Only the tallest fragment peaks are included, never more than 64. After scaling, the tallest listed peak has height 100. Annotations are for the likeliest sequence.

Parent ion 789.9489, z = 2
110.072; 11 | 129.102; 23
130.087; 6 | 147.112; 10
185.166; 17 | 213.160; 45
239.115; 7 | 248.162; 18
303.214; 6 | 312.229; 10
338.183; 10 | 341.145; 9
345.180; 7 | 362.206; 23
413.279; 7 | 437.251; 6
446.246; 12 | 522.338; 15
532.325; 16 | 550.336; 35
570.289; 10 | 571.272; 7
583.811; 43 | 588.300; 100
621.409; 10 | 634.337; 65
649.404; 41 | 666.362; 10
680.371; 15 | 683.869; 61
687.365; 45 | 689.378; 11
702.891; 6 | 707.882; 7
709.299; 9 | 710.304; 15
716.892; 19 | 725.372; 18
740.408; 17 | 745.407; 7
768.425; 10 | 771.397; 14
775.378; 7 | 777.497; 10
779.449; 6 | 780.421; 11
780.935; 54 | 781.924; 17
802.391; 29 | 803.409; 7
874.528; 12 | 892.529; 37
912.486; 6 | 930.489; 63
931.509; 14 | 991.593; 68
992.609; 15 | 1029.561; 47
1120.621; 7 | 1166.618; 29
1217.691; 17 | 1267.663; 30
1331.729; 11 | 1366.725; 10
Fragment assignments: y5 588.300 | b9 991.593 | y11^2 634.337 | y8 930.489 | y12^2 683.869 | prec-H2O^2 780.935 | y9 1029.561 | y6 687.365 | b2 213.160 | y10^2 583.811 | b6 649.404 | b8 892.529 | b5 550.336 | y11 1267.663 | y10 1166.618 | y7 802.391 | y1-H2O 129.102 | y3 362.206 | b13^2 716.892 | y2 248.162 | y13^2 740.408 | a2 185.166 | b11 1217.691 | b5-H2O 532.325 | a5 522.338 | b12 1331.729 | Imm-H 110.072 | b12^2 666.362 | b3 312.229 | int VTH 338.183 | a6 621.409 | y12 1366.725 | y1 147.112 | y5-H2O 570.289 | b7 777.497 | int PEN 341.145 | y3-NH3 345.180 | b4 413.279 | y5-NH3 571.272 | int TH 239.115 | b13-H2O^2 707.882 | int VTHV 437.251 | y8-H2O 912.486 | y1-NH3 130.087
Match: VLVTHVKDVPENTK (near certain, 99%)
PTMs: none | Formula: C70H119N19O22 | Error: +3.5 ppm | Organism: Methanococcus maripaludis | Observed mass: 1577.883 Da | Order not shown by the fragments: P10-E11

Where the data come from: The study covers Nitratidesulfovibrio vulgaris str. Hildenborough and Methanococcus maripaludis S2. The sample: treatment: monoculture; material: whole cells; medium: CCMA medium, anaerobic, 37 °C; time: stationary phase. The protein sample was treated with trypsin for digestion. Instrument: Orbitrap Exploris 480, HCD.